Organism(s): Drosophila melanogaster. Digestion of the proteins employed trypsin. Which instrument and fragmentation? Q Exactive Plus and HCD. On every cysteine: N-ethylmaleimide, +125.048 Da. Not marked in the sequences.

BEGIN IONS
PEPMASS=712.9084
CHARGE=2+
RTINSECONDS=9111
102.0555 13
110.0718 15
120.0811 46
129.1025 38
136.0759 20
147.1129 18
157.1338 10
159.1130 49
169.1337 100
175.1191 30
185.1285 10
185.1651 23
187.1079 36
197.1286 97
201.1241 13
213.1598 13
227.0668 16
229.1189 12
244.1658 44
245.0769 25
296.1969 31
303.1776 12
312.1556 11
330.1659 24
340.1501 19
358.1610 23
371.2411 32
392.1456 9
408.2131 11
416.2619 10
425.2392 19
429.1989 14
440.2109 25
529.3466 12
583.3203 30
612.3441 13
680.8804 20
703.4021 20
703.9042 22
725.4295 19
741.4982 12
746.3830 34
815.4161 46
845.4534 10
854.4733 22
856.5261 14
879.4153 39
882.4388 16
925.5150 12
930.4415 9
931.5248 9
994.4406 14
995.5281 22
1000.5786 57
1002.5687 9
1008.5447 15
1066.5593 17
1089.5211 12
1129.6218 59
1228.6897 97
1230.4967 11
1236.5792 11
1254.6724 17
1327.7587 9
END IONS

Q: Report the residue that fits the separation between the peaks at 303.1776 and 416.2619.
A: Gap of 113.0843 observed, consistent with residue mass 113.0841 for leucine or isoleucine (L/I).

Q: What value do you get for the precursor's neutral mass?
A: M = (m/z − 1.00728) × 2 = 1423.802 Da.

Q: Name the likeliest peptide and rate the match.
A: PVVEGSDLVLLQR
Match confidence: secure, 99%

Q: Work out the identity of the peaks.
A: 102.0555 is Imm-E, 169.1337 is a2, 175.1191 is y1, 197.1286 is b2, 296.1969 is b3, 303.1776 is y2, 416.2619 is y3, 425.2392 is b4, 529.3466 is y4, 703.9042 is precursor-H2O++, 741.4982 is y6, 856.5261 is y7, 1000.5786 is y9, 1129.6218 is y10, 1228.6897 is y11, 1327.7587 is y12

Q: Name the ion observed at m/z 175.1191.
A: m/z 175.1191 is identified as y1, representing the last residue (R), charge 1+.

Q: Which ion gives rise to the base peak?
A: Peak m/z 169.1337 -> a2: the first 2 residues (PV), charge 1+, minus CO.